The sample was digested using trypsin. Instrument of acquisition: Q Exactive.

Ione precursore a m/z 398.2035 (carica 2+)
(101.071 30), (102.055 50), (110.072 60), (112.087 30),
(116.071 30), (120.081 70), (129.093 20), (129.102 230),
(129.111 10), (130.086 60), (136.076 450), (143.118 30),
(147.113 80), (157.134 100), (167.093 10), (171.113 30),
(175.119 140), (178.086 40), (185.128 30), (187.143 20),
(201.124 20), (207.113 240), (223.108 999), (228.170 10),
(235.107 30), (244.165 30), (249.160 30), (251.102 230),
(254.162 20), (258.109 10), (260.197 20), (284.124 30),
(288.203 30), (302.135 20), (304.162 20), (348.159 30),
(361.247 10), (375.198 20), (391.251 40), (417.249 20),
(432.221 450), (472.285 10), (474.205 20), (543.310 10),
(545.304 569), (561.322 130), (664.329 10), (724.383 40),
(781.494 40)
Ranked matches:
- SYLGAER	0.98
Mods: none
Formula: C34H54N10O12
Precursor error: +0.2 ppm
Intensity explained: 65%
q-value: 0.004
Neutral mass: 794.392 Da
Labelled peaks: y1 (175.119) | y2 (304.162) | y3 (375.198) | y4 (432.221) | y5 (545.304) | b2 (251.102) | a2 (223.108) | internal LG-CO (143.118) | internal LG (171.113) | internal GAE (258.109) | immonium E (102.055) | immonium R-NH3 (112.087) | immonium Y (136.076)